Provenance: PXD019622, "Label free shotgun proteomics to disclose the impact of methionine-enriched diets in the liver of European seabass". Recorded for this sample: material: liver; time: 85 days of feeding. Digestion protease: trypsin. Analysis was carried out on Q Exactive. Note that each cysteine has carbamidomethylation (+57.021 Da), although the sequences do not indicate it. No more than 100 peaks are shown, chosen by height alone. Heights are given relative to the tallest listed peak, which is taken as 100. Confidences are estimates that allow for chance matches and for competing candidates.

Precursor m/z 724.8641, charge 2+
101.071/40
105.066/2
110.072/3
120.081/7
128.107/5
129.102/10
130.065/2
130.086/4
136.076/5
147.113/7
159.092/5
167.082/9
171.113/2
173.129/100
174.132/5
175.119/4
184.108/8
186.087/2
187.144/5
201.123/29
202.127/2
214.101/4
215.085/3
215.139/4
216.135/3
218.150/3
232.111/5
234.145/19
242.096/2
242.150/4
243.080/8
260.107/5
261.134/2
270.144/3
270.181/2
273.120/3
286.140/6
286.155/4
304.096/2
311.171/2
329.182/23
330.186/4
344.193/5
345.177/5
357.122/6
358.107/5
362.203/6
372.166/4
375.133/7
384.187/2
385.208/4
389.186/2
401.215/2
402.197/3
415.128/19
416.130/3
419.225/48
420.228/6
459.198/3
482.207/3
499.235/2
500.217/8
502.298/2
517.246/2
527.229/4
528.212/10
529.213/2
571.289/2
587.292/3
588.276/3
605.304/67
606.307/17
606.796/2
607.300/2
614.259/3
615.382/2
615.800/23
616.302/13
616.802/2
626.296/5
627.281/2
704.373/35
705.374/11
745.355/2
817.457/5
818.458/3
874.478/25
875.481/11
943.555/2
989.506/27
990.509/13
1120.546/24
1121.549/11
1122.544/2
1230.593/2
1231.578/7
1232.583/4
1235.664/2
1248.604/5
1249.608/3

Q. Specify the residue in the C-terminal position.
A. Lysine, i.e. K.

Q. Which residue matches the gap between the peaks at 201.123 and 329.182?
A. The residue matching the gap of 128.059 is glutamine (Q), residue mass 128.059.

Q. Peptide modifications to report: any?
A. No reportable modification.

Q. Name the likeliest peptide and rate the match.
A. SIQMDGLVWGQSK, firm, 99%

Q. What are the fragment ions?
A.
| m/z | ion |
|---|---|
| 101.07 | Imm-Q |
| 129.10 | y1-H2O |
| 130.09 | y1-NH3 |
| 147.11 | y1 |
| 159.09 | Imm-W |
| 171.11 | internal GL |
| 173.13 | a2 |
| 174.13 | a2+i |
| 186.09 | internal GQ |
| 201.12 | b2 |
| 202.13 | b2+i |
| 216.14 | y2-H2O |
| 232.11 | internal QM-CO |
| 234.15 | y2 |
| 242.15 | internal IQ |
| 260.11 | internal QM |
| 270.18 | internal GLV |
| 273.12 | internal GQS |
| 286.14 | internal DGL |
| 286.16 | internal VW |
| 304.10 | internal MDG |
| 311.17 | b3-H2O |
| 329.18 | b3 |
| 330.19 | b3+i |
| 344.19 | y3-H2O |
| 345.18 | y3-NH3 |
| 362.20 | y3 |
| 372.17 | internal WGQ |
| 375.13 | internal QMD |
| 385.21 | internal DGLV |
| 401.22 | y4-H2O |
| 402.20 | y4-NH3 |
| 419.23 | y4 |
| 420.23 | y4+i |
| 459.20 | internal WGQS |
| 587.29 | y5-H2O |
| 588.28 | y5-NH3 |
| 605.30 | y5 |
| 606.31 | y5+i |
| 614.26 | b6-H2O |
| 615.80 | y11-H2O^2 |
| 616.30 | y11-H2O^2+i |
| 616.80 | y11-H2O^2+2i |
| 704.37 | y6 |
| 705.37 | y6+i |
| 745.36 | b7 |
| 817.46 | y7 |
| 818.46 | y7+i |
| 874.48 | y8 |
| 875.48 | y8+i |
| 989.51 | y9 |
| 990.51 | y9+i |
| 1120.55 | y10 |
| 1121.55 | y10+i |
| 1122.54 | y10+2i |
| 1230.59 | y11-H2O |
| 1231.58 | y11-NH3 |
| 1232.58 | y11-NH3+i |
| 1248.60 | y11 |
| 1249.61 | y11+i |